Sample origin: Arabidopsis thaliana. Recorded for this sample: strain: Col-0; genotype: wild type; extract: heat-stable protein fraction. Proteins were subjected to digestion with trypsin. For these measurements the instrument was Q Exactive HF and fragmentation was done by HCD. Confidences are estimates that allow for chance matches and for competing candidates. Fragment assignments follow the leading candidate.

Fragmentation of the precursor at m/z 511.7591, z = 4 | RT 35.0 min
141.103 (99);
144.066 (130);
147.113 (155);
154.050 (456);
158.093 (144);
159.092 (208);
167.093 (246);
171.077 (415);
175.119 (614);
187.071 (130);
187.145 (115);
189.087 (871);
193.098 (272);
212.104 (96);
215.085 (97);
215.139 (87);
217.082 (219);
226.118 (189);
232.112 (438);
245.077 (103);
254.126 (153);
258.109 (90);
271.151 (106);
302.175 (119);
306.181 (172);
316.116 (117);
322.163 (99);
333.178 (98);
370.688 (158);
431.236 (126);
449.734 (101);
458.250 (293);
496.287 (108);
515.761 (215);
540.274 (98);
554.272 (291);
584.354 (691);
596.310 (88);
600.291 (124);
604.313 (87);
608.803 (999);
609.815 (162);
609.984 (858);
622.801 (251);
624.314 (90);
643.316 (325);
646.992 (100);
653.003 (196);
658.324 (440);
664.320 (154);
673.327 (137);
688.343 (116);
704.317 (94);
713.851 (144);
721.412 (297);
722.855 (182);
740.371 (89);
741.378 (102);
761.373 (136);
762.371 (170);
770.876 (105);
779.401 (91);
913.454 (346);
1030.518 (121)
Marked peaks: 158.093 -> y1-NH3; 159.092 -> imm(W); 175.119 -> y1; 187.071 -> internal EG; 189.087 -> a2; 217.082 -> b2; 226.118 -> internal PQ; 271.151 -> internal GGR; 449.734 -> y7-NH3^2; 458.250 -> y7^2; 496.287 -> y4-NH3; 515.761 -> y8^2; 584.354 -> y5; 600.291 -> y9-NH3^2; 608.803 -> y9^2; 609.984 -> y15^3; 653.003 -> y16^3; 713.851 -> y11-H2O^2; 721.412 -> y6; 722.855 -> y11^2; 779.401 -> y12^2; 1030.518 -> y8
Proposed peptide: SEGGRIEVWDH(+57.02)HAPQLR [85%]; alternatively none of these [15%]
Precursor mass error: +1.9 ppm
Explained intensity: 49%
Cleavages seen: 10 of 16
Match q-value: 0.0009
Protein match: 12S seed storage protein CRB (CRB, P15456)
Position in protein: 46-62
Taxon: Arabidopsis thaliana
Residues the ladder does not order: G3-R5, E7-V8, A13-L16